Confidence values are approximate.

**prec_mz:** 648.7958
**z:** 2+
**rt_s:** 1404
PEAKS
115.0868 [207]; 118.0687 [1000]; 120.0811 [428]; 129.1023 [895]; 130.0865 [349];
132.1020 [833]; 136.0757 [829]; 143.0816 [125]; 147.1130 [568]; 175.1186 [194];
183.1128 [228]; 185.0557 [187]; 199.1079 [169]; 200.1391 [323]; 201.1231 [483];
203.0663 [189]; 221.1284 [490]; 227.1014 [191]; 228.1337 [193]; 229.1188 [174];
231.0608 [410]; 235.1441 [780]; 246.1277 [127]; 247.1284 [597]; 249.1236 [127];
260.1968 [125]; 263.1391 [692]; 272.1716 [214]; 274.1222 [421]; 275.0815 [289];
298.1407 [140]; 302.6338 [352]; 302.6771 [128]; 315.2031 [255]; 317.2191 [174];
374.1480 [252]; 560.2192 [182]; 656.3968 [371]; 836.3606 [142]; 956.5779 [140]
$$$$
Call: VYLGEC(+57.02)NVDDI (good)
Mods: carbamidomethylation on C6
Formula: C55H85N13O21S
Precursor mass error: +5.1 ppm
Intensity explained: 31%
Protein match: Glucose-6-phosphate isomerase (LOC100828035, I1IQV5)
Species: Brachypodium distachyon
Residues the ladder does not order: V1-Y2, L3-N7, V8-D9
Peak annotations:
- 132.1020: y1
- 247.1284: y2
- 263.1391: b2
- 836.3606: b7
- 229.1188: y2-H2O
- 235.1441: a2
- 374.1480: internal C(+57.02)NV
- 136.0757: immonium Y

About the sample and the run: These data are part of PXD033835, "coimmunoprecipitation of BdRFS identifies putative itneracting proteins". The specimen is from Brachypodium distachyon. The peptides result from digestion with trypsin. Instrument = Q Exactive HF; fragmentation = HCD.